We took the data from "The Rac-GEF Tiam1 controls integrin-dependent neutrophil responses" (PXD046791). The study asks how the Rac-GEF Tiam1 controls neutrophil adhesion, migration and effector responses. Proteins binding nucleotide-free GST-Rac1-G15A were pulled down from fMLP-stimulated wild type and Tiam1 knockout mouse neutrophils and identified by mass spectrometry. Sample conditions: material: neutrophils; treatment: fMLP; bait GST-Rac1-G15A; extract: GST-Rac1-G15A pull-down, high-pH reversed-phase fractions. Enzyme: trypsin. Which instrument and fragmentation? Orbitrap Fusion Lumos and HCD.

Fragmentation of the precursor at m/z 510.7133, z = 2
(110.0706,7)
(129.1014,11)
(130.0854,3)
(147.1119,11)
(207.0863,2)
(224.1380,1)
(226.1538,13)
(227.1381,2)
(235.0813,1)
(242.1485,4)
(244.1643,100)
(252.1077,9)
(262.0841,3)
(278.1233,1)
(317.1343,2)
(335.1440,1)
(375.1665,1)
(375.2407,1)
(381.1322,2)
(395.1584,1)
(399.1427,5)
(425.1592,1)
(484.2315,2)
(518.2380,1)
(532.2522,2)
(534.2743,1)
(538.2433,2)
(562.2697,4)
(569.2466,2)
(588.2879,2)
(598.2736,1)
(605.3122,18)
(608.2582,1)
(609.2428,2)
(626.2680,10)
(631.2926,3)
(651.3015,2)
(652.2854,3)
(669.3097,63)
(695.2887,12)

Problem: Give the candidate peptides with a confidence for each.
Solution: HNM[+15.9949]LGGC[+47.9847]PK
P(correct): 90%

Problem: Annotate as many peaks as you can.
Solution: 244.1643: y2 | 226.1538: y2-H2O | 129.1014: y1-H2O | 147.1119: y1 | 626.2680: b6 | 252.1077: b2 | 110.0706: H immonium | 399.1427: b3 | 562.2697: b6-CH4SO | 262.0841: NM[+15.9949] internal | 130.0854: y1-NH3 | 381.1322: b3-H2O | 569.2466: b5 | 609.2428: b6-NH3 | 227.1381: y2-NH3 | 335.1440: b3-CH4SO | 375.1665: NM[+15.9949]L internal | 395.1584: y3 | 235.0813: b2-NH3 | 598.2736: a6 | 608.2582: b6-H2O

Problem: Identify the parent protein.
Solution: Glutathione S-transferase class-mu 26 kDa isozyme (P08515, Schistosoma japonicum), residues 79 to 87.